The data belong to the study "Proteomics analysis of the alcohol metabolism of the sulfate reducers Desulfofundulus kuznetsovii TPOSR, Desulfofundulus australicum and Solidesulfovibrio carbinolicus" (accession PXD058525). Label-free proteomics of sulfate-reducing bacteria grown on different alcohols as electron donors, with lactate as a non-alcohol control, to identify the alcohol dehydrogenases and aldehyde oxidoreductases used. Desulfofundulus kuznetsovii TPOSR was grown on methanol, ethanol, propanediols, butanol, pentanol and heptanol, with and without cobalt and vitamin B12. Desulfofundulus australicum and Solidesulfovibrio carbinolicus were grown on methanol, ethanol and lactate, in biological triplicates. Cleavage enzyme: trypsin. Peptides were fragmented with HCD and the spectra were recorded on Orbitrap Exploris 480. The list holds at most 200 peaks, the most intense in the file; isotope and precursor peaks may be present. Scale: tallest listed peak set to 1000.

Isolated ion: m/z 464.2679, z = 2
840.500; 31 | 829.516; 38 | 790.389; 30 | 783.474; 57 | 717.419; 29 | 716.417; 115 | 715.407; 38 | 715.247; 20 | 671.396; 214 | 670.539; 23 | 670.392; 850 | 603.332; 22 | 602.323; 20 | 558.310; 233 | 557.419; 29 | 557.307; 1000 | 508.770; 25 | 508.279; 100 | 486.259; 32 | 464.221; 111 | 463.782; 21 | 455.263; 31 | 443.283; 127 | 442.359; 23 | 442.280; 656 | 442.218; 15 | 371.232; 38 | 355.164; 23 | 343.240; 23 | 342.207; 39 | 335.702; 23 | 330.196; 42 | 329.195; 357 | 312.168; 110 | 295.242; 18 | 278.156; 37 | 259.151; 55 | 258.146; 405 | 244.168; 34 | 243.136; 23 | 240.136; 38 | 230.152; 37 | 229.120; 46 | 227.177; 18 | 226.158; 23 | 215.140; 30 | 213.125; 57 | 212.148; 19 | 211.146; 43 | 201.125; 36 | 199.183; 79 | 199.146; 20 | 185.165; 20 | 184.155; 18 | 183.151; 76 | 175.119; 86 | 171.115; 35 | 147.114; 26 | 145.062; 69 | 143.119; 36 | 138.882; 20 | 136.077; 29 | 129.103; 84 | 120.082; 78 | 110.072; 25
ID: SGLLDLPGR
How sure: 0.99
Could also be: none found
PTMs: none
Calculated mass: 926.5185 Da
Mass error: +2.9 ppm
Bond coverage: 7 of 8
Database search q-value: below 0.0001
Residues the ladder does not order: P7-G8
Matched peaks:
557.307 y5+
670.392 y6+
442.280 y4+
258.146 b3+
329.195 y3+
558.310 y5+ isotope
671.396 y6+ isotope
443.283 y4+ isotope
312.168 y3-NH3+
175.119 y1+
199.183 int(LL-CO)
183.151 int(LP-CO)
145.062 b2+
783.474 y7+
259.151 b3+ isotope
229.120 int(LD)
211.146 int(LP)
330.196 y3+ isotope
342.207 int(LLD)
371.232 b4+
240.136 b3-H2O+
230.152 a3+
143.119 int(GL-CO)
201.125 int(LD-CO)
171.115 int(GL)
486.259 b5+
840.500 y8+
455.263 prec-H2O++
335.702 y6++
227.177 int(LL)
184.155 int(LP-CO) isotope